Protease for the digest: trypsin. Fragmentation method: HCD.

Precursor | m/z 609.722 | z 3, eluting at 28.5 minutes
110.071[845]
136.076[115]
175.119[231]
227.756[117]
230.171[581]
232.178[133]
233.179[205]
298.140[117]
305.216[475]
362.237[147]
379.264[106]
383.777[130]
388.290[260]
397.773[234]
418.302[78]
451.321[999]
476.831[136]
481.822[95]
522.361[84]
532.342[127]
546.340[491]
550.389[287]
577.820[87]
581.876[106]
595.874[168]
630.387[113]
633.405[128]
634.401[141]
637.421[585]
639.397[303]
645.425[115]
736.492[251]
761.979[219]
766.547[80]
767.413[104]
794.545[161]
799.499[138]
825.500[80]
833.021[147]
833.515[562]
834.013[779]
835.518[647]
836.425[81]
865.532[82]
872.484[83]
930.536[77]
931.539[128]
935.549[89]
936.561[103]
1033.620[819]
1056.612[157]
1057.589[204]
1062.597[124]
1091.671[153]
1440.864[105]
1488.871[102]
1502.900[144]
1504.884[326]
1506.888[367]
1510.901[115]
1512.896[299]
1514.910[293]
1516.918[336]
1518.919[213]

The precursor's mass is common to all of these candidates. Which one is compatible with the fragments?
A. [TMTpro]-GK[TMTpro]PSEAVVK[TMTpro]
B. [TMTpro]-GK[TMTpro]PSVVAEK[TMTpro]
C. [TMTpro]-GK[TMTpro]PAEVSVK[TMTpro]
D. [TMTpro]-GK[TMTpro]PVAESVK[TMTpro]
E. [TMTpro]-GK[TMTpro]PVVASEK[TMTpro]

C, i.e. [TMTpro]-GK[TMTpro]PAEVSVK[TMTpro]. Tally of matched b and y ions: 8 for A, 6 for B, 14 for C, 10 for D and 6 for E.

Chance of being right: 99%
Fragment assignments:
ion	m/z
y1	451.321
y7	1033.620
y3	637.421
b5^2	546.340
tag ion	305.216
b7^2	639.397
y2	550.389
y4	736.492
b2^2	397.773
b6^2	595.874
b2	794.545
b5	1091.671
b1	362.237
internal PAE	298.140
b7-H2O^2	630.387
b4^2	481.822
y5	865.532
a2	766.547